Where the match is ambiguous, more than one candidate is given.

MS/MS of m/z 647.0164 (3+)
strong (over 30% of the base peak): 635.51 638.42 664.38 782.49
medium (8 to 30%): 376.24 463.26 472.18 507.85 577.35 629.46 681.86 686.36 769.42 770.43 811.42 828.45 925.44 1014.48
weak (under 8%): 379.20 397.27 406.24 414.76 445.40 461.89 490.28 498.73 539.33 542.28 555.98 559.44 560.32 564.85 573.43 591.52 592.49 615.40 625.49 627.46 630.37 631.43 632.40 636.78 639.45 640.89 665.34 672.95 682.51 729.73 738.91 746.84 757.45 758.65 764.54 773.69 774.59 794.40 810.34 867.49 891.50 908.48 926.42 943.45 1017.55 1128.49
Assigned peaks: y1 +K(+229.16) 376.24, y2 +S 463.26, y3 +N 577.35, y4 +S 664.38, y5 +F 811.42, y6 +N 925.44, y10²⁺ 627.46, y13²⁺ +NGL 769.42, b4 573.43, b5 +L 686.36, b6 +A 757.45, b7 +A 828.45, b7²⁺ 414.76, b8 +D 943.45, b8²⁺ 472.18, b9 +A 1014.48, b9²⁺ 507.85, b10 +N 1128.49, b11²⁺ +F 638.42, b12²⁺ +S 681.86, b14²⁺ +NS 782.49, y3-NH3 560.32, y5-NH3 794.40, y6-NH3 908.48, b11-H2O²⁺ 629.46, y4 13C 665.34, b6 13C 758.65
ID: (+229.16)-TANGLAADANFSNSK(+229.16) [near certain]
Calculated mass: 1938.0212 Da; Precursor error: +3.2 ppm; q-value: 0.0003; Residues the ladder does not order: T1-A2, N3-G4

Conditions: Sample source (organism): Mus musculus. Protease: trypsin. How were the spectra acquired? On LTQ Orbitrap Velos, using CID. The fragment scans are low resolution (about ±0.5 m/z).